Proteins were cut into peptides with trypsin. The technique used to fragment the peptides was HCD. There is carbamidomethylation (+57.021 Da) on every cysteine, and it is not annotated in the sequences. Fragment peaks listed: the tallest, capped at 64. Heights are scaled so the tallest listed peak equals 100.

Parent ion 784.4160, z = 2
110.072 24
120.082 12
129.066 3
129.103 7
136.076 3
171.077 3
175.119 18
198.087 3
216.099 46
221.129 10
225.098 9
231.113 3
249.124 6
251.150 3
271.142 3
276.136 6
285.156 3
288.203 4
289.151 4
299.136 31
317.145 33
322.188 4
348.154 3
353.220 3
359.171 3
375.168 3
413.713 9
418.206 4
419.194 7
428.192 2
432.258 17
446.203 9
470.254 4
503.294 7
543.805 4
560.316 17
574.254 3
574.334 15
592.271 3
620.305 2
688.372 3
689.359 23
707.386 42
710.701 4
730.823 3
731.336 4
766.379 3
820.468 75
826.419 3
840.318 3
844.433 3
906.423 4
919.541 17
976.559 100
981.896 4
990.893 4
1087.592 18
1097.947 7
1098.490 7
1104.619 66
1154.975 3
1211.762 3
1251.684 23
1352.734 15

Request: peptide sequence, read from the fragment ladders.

Precursor record: m/z 784.4160 | charge 2+ | neutral mass 1566.817 Da.

y series, read from the C-terminus, starting from water plus a proton (19.018):
y1 175.119: +156.101 = R
y2 288.203: +113.084 = L/I
y4 432.258: +144.055 = possibly G + S (order not shown)
y5 560.316: +128.058 = Q
y6 707.386: +147.070 = F
y7 820.468: +113.082 = L/I
y8 919.541: +99.073 = V
y9 976.559: +57.018 = G
y10 1104.619: +128.060 = Q
y11 1251.684: +147.065 = F
y12 1352.734: +101.050 = T
What is left from the last y ion to MH+: 215.09 = possibly N + T, or Q + S (order not shown)

Beginning at a proton (1.007), read the b ions from the N-terminus:
b2 216.099: +215.092 = possibly N + T, or Q + S (order not shown)
b3 317.145: +101.046 = T
b5 592.271: +275.126 = possibly F + Q, or K + M(+15.99) (order not shown)

The steps fix (215.092 Da)TFQGVLFQ(144.055 Da)LR, where a mass stands for residues that they leave open. Any L could be I.

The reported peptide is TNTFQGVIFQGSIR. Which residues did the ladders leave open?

- TN: calculated 215.091, observed 215.092
- GS: calculated 144.053, observed 144.055
Total: 1566.815 Da calculated, 1566.817 Da from the precursor.

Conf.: very strong, 99%
Assignments: 175.119 y1 +R; 288.203 y2 +I; 432.258 y4 +GS; 560.316 y5 +Q; 707.386 y6 +F; 820.468 y7 +I; 919.541 y8 +V; 976.559 y9 +G; 1104.619 y10 +Q; 1251.684 y11 +F; 1352.734 y12 +T; 216.099 b2 +TN; 317.145 b3 +T; 592.271 b5 +FQ; 1087.592 y10-NH3; 543.805 y10-H2O 2+; 198.087 b2-H2O; 299.136 b3-H2O; 446.203 b4-H2O; 731.336 b7-NH3; 289.151 a3; 221.129 internal-TF-CO; 231.113 internal-TF-H2O; 249.124 internal-TF; 276.136 internal-FQ; 285.156 internal-QGV; 120.082 F immonium